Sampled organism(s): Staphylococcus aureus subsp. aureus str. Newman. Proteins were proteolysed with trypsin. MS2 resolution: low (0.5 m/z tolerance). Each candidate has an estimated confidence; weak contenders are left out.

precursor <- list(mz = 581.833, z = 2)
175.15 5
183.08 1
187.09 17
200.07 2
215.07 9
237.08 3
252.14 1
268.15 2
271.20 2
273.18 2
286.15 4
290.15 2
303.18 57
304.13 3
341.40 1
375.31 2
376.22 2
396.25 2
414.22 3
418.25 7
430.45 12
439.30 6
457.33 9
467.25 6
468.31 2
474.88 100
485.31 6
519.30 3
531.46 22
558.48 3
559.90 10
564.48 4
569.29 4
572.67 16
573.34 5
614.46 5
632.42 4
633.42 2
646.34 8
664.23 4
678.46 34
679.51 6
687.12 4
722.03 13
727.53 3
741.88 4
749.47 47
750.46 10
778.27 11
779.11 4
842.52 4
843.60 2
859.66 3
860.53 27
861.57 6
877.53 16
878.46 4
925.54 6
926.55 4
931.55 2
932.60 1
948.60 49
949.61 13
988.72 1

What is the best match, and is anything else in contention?
TIAQAFLDKR
ID confidence: 0.99

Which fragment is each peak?
| m/z | ion |
|---|---|
| 175.15 | y(1) |
| 303.18 | y(2) |
| 418.25 | y(3) |
| 678.46 | y(5) |
| 749.47 | y(6) |
| 877.53 | y(7) |
| 439.30 | y(7)++ |
| 948.60 | y(8) |
| 474.88 | y(8)++ |
| 215.07 | b(2) |
| 414.22 | b(4) |
| 485.31 | b(5) |
| 632.42 | b(6) |
| 860.53 | b(8) |
| 430.45 | y(7)-H2O++ |
| 931.55 | y(8)-NH3 |
| 396.25 | b(4)-H2O |
| 467.25 | b(5)-H2O |
| 614.46 | b(6)-H2O |
| 727.53 | b(7)-H2O |
| 842.52 | b(8)-H2O |
| 187.09 | a(2) |
| 457.33 | a(5) |
| 531.46 | y(4) or y(9)++ |
| 572.67 | precursor-H2O++ |
| 633.42 | b(6) M+1 |
| 679.51 | y(5) M+1 |
| 750.46 | y(6) M+1 |
| 861.57 | b(8) M+1 |
| 878.46 | y(7) M+1 |
| 932.60 | y(8)-NH3 M+1 |
| 949.61 | y(8) M+1 |

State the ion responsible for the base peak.
m/z 474.88 = y(8)++; the last 8 residues (AQAFLDKR), charge 2+.

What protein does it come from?
S-ribosylhomocysteine lyase (luxS, A6QIX8), residues 136 to 145.

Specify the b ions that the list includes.
b2, b4, b5, b6 and b8.